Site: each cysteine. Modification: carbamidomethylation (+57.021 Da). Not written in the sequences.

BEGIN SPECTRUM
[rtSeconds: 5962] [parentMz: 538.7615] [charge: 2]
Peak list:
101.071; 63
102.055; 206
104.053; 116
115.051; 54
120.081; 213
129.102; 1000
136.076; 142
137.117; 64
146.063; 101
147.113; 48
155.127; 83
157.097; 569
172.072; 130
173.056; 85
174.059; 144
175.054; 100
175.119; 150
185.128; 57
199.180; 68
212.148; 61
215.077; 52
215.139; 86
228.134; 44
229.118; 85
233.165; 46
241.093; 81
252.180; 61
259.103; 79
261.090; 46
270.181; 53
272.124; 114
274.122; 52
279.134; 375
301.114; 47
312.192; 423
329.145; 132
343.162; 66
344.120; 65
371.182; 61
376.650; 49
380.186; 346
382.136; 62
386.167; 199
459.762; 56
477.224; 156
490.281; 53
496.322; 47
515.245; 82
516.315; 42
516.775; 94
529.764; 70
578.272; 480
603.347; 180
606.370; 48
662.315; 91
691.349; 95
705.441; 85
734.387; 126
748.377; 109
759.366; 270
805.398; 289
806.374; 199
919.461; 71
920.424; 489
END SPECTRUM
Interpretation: (+43.01)-IDGGITGNMR
Reliability: 99%
Monoisotopic mass: 1075.5080 Da
Precursor error: +0.4 ppm
Share of listed intensity explained: 47%
Bond coverage: 7 of 9
From protein: Chromodomain-helicase-DNA-binding protein 4 (CHD4, Q14839)
Taxon: Homo sapiens
Observed mass: 1075.508 Da
Order taken from the database: G7-M9
What each peak is: {"129.102": "a1", "157.097": "b1", "920.424": "y9", "578.272": "y5", "805.398": "y8", "386.167": "b4", "477.224": "y4", "175.119": "y1", "329.145": "b3", "172.072": "int(GN)", "104.053": "immonium M", "272.124": "b2", "748.377": "y7", "691.349": "y6", "215.139": "int(IT)", "173.056": "int(DG)", "343.162": "int(DGGI)", "115.051": "int(GG)", "228.134": "int(GGI)"}

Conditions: Sample source (organism): Homo sapiens. Experimental condition: material: cells; strain: 143B.TK- and its rho0 derivative (mixed); method: SILAC labelling, Q Exactive; silac mix: rho0 cells versus parental 143B.TK- cells. Proteolytic enzyme: trypsin. The data were collected using HCD fragmentation.